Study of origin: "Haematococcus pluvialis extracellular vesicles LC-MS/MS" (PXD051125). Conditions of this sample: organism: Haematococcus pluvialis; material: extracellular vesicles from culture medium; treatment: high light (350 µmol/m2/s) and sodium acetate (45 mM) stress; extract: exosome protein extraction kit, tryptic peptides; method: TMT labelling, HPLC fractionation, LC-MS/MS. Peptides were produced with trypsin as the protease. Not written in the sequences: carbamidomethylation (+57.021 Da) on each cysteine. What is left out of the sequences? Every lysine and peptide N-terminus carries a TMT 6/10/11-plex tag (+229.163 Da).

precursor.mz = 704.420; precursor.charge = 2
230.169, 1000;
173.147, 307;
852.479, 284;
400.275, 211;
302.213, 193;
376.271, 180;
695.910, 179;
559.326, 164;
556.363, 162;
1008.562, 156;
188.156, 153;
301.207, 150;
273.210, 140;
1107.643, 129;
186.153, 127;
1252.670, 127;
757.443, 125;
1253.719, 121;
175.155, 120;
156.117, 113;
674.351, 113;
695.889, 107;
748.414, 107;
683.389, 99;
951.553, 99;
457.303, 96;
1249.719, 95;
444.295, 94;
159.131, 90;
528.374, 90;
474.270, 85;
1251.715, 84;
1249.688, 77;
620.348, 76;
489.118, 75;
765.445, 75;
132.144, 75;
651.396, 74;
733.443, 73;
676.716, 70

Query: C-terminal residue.
That is lysine (K).

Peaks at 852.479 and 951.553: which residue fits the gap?
Gap: 99.074 | Match: valine (V) | Residue mass: 99.068

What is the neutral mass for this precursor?
1406.825 Da, found by subtracting 1.00728 from the m/z and multiplying the difference by 2.

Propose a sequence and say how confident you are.
AVGVSNFGAK (secure, 99%)

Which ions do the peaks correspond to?
376.27 y_1, 651.40 y_4, 765.45 y_5, 852.48 y_6, 951.55 y_7, 1008.56 y_8, 1107.64 y_9, 301.21 b_1, 400.28 b_2, 457.30 b_3, 556.36 b_4, 757.44 b_6, 748.41 y_5-NH3, 273.21 a_1, 528.37 a_4, 695.91 precursor-NH3^2, 230.17 cleaved tag